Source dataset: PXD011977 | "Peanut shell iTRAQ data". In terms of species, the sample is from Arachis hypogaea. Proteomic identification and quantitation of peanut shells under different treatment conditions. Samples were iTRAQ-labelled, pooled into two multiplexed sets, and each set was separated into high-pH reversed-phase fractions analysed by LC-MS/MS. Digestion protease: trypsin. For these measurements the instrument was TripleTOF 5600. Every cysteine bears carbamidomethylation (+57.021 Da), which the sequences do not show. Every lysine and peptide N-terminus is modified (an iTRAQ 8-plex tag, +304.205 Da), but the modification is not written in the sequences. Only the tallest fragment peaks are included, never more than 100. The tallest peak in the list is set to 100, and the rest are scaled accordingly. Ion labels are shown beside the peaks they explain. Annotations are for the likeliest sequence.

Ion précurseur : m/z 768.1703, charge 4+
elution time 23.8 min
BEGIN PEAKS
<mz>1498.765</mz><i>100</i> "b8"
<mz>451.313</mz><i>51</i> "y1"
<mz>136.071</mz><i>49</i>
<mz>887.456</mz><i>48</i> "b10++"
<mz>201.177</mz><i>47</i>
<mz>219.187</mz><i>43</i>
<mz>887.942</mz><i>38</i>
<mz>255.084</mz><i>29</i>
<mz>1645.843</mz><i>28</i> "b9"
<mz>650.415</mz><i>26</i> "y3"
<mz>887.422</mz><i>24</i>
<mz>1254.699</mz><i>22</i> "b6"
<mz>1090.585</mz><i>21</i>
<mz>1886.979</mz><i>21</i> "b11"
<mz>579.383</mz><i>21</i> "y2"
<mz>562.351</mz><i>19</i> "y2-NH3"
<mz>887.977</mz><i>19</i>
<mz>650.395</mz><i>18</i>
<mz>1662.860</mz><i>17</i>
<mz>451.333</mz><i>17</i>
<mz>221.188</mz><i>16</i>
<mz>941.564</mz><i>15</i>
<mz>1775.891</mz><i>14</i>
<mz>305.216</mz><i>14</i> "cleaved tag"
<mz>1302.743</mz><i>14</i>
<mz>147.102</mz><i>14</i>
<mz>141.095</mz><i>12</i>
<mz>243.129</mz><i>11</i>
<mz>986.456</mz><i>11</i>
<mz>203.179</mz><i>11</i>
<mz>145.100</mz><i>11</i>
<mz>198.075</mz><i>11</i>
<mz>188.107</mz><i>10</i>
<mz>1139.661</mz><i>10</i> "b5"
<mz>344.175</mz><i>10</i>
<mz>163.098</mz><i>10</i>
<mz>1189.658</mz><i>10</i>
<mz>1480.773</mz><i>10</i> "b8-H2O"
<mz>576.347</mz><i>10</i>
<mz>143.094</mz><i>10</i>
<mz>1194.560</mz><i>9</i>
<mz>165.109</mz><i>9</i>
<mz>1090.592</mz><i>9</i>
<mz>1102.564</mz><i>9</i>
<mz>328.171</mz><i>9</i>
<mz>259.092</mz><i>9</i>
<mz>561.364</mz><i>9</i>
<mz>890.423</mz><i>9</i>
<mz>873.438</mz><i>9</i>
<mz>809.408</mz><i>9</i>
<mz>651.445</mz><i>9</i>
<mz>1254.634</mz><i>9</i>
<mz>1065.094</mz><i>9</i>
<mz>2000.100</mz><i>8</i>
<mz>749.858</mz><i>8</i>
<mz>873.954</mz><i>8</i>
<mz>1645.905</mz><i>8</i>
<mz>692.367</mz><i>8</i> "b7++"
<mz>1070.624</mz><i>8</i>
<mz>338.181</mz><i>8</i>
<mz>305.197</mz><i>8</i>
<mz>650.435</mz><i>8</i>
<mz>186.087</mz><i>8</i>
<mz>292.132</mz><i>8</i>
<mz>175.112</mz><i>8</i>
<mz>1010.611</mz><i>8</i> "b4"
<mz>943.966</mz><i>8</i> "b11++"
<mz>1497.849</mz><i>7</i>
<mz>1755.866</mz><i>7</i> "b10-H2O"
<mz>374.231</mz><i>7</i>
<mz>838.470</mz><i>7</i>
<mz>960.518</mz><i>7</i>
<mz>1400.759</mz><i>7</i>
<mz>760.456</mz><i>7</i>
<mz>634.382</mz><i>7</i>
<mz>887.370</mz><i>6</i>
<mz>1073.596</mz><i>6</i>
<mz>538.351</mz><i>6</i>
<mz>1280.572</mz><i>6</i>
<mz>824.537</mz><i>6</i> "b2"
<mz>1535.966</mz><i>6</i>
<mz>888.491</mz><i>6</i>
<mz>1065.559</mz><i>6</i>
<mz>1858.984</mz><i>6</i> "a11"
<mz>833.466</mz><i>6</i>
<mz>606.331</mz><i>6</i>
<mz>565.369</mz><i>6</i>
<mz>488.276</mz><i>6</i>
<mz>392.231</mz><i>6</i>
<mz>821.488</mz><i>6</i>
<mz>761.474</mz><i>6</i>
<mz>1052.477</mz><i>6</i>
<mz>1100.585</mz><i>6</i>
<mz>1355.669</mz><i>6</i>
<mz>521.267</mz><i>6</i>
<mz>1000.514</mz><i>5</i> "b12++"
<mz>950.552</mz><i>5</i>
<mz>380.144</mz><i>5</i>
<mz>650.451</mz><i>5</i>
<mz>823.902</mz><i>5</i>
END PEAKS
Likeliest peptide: SKGEEDEDFQILEYQAQK 99%
Formula: C114[13C]21H213N32[15N]3O45
Mass error: +14.7 ppm
Share of listed intensity explained: 32%
Bond coverage: 13 of 17
Neutral mass: 3068.652 Da
Stretches of unproven order: S1-K2, G3-E4, E13-Q15